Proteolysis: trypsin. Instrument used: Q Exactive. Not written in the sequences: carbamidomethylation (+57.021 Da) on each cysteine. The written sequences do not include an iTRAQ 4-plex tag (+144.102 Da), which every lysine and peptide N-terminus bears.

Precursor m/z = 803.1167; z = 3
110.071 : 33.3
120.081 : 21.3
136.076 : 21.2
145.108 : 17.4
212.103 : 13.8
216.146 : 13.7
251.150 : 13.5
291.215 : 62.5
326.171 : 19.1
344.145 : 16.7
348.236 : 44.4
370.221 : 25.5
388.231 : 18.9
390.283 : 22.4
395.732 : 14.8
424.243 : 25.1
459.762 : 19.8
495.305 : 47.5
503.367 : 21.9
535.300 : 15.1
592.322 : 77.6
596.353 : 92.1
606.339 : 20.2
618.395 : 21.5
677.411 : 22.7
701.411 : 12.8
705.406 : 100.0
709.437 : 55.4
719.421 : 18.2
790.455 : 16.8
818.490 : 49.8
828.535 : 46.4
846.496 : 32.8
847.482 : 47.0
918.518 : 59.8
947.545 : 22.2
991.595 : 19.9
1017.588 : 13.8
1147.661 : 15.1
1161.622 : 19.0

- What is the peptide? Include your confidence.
  AATFGLILDDVSLTHLTFGK
Confidence: 99%
Lower-ranked matches: n/a

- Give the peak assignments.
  [(110.071, "immonium H"), (120.081, "immonium F"), (145.108, "cleaved tag"), (216.146, "b1"), (251.150, "int(HL)"), (291.215, "y1"), (344.145, "int(LDD)"), (348.236, "y2"), (370.221, "b3-H2O"), (388.231, "b3"), (495.305, "y3"), (535.300, "b4"), (592.322, "b5"), (596.353, "y4"), (677.411, "a6"), (705.406, "b6"), (709.437, "y5"), (818.490, "b7"), (846.496, "y6"), (947.545, "y7"), (1147.661, "y9"), (1161.622, "b10")]

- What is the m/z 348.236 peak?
  The peak at m/z 348.236 is the ion y2, which here means the last 2 residues (GK), charge 1+.

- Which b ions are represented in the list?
  b1, b3, b4, b5, b6, b7 and b10.